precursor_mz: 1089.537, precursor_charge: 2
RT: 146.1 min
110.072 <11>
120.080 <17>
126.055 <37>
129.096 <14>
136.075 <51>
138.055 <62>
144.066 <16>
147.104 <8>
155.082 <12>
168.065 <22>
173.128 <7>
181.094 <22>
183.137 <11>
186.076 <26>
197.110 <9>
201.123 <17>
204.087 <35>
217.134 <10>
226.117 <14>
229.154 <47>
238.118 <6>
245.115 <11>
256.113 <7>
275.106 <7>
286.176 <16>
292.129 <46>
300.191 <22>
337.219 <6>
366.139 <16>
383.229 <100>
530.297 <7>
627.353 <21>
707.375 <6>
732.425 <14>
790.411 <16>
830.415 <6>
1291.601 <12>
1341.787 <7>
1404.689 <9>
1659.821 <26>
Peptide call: YQINPSAINSMQDLEDLVK
Est. probability: 60%
Close rivals: other, probability 40%
Observed mass: 2177.059 Da
Identified fragments:
110.072 <11> unknown
120.080 <17> unknown
126.055 <37> unknown
129.096 <14> unknown
136.075 <51> Y immonium
138.055 <62> unknown
144.066 <16> unknown
147.104 <8> unknown
155.082 <12> unknown
168.065 <22> unknown
173.128 <7> unknown
181.094 <22> unknown
183.137 <11> unknown
186.076 <26> unknown
197.110 <9> unknown
201.123 <17> unknown
204.087 <35> unknown
217.134 <10> unknown
226.117 <14> unknown
229.154 <47> y2-NH3
238.118 <6> unknown
245.115 <11> unknown
256.113 <7> unknown
275.106 <7> b2-NH3
286.176 <16> unknown
292.129 <46> b2
300.191 <22> unknown
337.219 <6> unknown
366.139 <16> unknown
383.229 <100> unknown
530.297 <7> unknown
627.353 <21> unknown
707.375 <6> unknown
732.425 <14> unknown
790.411 <16> unknown
830.415 <6> y15 2+
1291.601 <12> y11
1341.787 <7> unknown
1404.689 <9> y12
1659.821 <26> y15

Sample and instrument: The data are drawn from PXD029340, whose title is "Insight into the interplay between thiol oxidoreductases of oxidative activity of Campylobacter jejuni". Organism of origin: Campylobacter jejuni subsp. jejuni 81116. Sample details: strain: 81116; genome: CP000814; material: cells; extract: periplasmic proteins (osmotic shock, TCA precipitation); medium: BHI with 5% fetal bovine serum; time: 16-18 h; setting: microaerobic, 37 °C. Peptides were produced with trypsin as the protease. Mass spectrometer: Q Exactive.